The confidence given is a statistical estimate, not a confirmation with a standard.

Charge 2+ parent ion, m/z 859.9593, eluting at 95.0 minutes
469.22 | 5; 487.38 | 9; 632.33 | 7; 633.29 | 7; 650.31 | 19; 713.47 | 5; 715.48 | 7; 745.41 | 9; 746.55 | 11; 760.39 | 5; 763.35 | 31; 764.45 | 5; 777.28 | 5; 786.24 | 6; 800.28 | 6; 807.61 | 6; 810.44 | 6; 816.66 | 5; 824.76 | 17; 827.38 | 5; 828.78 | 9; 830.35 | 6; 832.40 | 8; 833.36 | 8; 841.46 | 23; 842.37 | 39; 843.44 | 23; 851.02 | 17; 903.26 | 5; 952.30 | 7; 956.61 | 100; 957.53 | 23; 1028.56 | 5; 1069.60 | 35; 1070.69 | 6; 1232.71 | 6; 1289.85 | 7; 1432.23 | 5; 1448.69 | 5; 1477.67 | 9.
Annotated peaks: y8 956.61 | y9 +L 1069.60 | y10 +Y 1232.71 | y11 +G 1289.85 | y13 +TS 1477.67 | b5 487.38 | b6 +Y 650.31 | b7 +L 763.35 | y7-H2O 841.46 | b5-H2O 469.22 | b6-H2O 632.33 | b7-H2O 745.41 | a8 832.40 | b8-H2O or y7-NH3 842.37 | parent-H2O++ 851.02 | b7 isotope 764.45 | y8 isotope 957.53 | y9 isotope 1070.69
Best candidate: (cam)-IATSGYLPTQQDVLR (prob. 30%)

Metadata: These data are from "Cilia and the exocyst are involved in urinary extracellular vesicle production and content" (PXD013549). Sample: Canis lupus familiaris. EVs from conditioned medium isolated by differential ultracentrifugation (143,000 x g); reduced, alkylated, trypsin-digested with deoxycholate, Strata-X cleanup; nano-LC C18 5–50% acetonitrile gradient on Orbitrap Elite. Recorded for this sample: strain: MDCK; material: extracellular vesicles from conditioned medium; medium: MEM with 5% exosome-depleted FBS; extract: ultracentrifugation pellet, tryptic digest. Enzyme: trypsin. The data come from LTQ Orbitrap Elite. Low-resolution MS/MS; allow 0.5 m/z on fragment masses.